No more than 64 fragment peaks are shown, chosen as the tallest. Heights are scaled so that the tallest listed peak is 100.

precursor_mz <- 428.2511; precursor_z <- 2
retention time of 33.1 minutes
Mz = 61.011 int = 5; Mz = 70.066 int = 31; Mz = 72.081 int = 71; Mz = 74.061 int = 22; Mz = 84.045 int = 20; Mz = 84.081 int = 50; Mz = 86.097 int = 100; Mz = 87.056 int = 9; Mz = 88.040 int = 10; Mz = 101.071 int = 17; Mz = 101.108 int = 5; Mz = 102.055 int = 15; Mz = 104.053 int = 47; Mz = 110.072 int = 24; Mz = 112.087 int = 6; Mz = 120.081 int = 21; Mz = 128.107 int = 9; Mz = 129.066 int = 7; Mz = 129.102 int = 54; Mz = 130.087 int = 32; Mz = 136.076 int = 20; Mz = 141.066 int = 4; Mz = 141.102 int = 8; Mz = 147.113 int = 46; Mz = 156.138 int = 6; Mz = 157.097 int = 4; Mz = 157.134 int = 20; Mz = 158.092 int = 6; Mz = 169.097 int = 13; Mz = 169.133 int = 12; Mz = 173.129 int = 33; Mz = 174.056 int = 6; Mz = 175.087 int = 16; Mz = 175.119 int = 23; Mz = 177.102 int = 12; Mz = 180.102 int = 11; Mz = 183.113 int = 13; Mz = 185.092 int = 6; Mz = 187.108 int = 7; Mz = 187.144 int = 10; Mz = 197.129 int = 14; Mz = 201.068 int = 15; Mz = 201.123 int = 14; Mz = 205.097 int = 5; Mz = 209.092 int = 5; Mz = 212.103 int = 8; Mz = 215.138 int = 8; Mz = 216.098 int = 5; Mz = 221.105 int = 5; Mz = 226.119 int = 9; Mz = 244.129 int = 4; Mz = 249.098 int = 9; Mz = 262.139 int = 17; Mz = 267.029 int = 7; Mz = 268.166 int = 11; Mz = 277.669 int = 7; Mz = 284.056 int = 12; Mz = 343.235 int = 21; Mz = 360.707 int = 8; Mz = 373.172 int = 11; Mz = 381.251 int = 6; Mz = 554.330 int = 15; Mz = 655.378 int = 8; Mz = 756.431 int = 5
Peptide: VTTPNPVK
Confidence in the match: very high, 99%
Close rivals: none close
Modified residues: none
Molecular formula: C38H66N10O12
Calculated monoisotopic mass: 854.4862 Da
Mass error: +1.7 ppm
Explained intensity: 41%
Bonds covered: 5 of 7
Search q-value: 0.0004
Source protein: ANK_REP_REGION domain-containing protein (CELE_T07C4.3, A0A8S4SL88)
Location: 430-437
Organism: Caenorhabditis elegans
Observed mass: 854.488 Da
Order not fixed by the main ion series: P4-N5, P6-V7
Labelled peaks:
- 72.08: imm V
- 129.10: y1-18
- 84.08: imm K-17
- 147.11: y1
- 173.13: a2
- 130.09: y1-17
- 70.07: imm P
- 74.06: imm T
- 343.24: y3
- 554.33: y5
- 201.12: b2
- 183.11: b2-18
- 87.06: imm N
- 655.38: y6
- 277.67: y5^2
- 101.11: imm K
- 756.43: y7

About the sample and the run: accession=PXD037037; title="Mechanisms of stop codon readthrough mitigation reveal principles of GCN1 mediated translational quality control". The study's record names Caenorhabditis elegans and Homo sapiens. The digesting enzyme was trypsin. Acquisition details: instrument Q Exactive HF, fragmentation HCD.